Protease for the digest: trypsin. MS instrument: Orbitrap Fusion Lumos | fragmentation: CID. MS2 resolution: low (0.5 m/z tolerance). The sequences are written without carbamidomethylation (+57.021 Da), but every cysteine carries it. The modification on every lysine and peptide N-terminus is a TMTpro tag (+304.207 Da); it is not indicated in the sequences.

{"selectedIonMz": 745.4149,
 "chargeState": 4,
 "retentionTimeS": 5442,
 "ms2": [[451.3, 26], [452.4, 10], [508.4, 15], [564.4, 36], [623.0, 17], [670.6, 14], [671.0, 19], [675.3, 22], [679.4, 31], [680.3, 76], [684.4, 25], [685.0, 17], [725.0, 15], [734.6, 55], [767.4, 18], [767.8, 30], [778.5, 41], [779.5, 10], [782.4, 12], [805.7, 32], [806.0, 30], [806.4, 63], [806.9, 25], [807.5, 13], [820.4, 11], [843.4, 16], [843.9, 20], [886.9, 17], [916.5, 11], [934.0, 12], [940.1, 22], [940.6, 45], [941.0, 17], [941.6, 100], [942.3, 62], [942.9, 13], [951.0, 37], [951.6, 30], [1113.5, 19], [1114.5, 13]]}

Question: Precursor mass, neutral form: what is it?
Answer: The m/z less the proton mass (1.00728), all multiplied by 4, is 2977.630 Da.

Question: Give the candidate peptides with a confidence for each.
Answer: FMQASEDLLKEHYVDLK, 0.99

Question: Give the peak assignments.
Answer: 451.3: y1, 564.4: y2, 679.4: y3, 778.5: y4, 941.6: y5, 820.4: y8++, 934.0: y10++, 623.0: y10+++, 782.4: b4, 1113.5: b7, 670.6: b9++, 951.0: b11++, 680.3: b12+++, 734.6: b13+++, 806.0: b15+++, 942.3: b11-H2O++, 843.4: y16+++ or b16+++, 452.4: y1 13C, 779.5: y4 13C, 1114.5: b7 13C

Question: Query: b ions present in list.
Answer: b4, b7, b9, b11, b12, b13 and b15.

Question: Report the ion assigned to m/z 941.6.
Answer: For m/z 941.6, the assignment is y5: the last 5 residues (YVDLK), charge 1+.